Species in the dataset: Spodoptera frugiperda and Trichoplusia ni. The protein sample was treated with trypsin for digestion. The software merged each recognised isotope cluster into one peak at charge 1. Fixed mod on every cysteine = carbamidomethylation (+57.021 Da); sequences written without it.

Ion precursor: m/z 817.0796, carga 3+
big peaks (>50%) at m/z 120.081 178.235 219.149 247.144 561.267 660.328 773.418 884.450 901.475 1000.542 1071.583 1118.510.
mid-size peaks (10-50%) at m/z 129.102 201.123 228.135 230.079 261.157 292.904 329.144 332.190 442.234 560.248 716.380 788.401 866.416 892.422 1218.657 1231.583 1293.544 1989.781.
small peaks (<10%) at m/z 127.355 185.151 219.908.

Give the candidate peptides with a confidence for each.
VFISSADDGPELFAVQLVNDANK 99%

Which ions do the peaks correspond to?
F immonium 120.081; y1-H2O 129.102; internal IS 201.123; a2 219.149; internal VQ 228.135; internal ND 230.079; b2 247.144; y2 261.157; internal VND 329.144; y3 332.190; y8-H2O++ 442.234; y5 561.267; y6 660.328; y7 773.418; y8-NH3 884.450; b9 892.422; y8 901.475; y9 1000.542; y10 1071.583; b11 1118.510; y11 1218.657; b12 1231.583

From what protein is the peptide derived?
Maternal protein tudor-like isoform X1 (LOC113498000, A0A7E5VZE7, Trichoplusia ni), residues 339 to 361.